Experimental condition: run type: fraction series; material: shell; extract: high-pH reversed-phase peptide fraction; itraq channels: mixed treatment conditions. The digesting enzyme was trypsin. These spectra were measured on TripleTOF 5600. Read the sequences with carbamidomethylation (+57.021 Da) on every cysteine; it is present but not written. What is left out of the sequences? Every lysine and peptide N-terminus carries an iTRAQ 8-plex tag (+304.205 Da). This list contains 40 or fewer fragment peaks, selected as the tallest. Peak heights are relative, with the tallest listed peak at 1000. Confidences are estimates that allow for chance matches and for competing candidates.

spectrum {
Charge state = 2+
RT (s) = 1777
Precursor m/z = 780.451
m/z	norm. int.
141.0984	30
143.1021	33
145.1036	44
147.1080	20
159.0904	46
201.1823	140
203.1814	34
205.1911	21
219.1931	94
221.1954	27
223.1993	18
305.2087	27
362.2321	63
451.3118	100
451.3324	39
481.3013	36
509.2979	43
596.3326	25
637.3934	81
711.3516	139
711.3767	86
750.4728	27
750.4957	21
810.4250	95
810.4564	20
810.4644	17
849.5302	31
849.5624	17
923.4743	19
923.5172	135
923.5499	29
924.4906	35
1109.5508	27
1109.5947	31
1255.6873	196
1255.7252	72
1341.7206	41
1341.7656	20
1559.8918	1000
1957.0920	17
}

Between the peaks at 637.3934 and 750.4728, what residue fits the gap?
The gap comes to 113.0794. The residue that fits is leucine or isoleucine (L/I), residue mass 113.0841.

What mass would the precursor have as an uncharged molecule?
The calculation (m/z − 1.00728) × 2 returns 1558.887 Da.

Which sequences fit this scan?
GFSDVLWK
Probability: 0.99
Could also be: none found

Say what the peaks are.
| m/z | ion |
|---|---|
| 159.0904 | imm(W) |
| 305.2087 | cleaved tag |
| 362.2321 | b(1) |
| 451.3118 | y(1) |
| 481.3013 | a(2) |
| 509.2979 | b(2) |
| 596.3326 | b(3) |
| 637.3934 | y(2) |
| 711.3516 | b(4) |
| 750.4728 | y(3) |
| 810.4250 | b(5) |
| 849.5624 | y(4) |
| 923.5172 | b(6) |
| 1109.5947 | b(7) |
| 1559.8918 | parent |

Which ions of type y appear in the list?
y1, y2, y3 and y4.

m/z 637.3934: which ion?
The ion at m/z 637.3934 is y(2), corresponding to the last 2 residues (WK), charge 1+.

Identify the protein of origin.
Aldose 1-epimerase (Ahy_B10g105459, A0A444X861), residues 124 to 131; number of other genes with the same peptide: 3.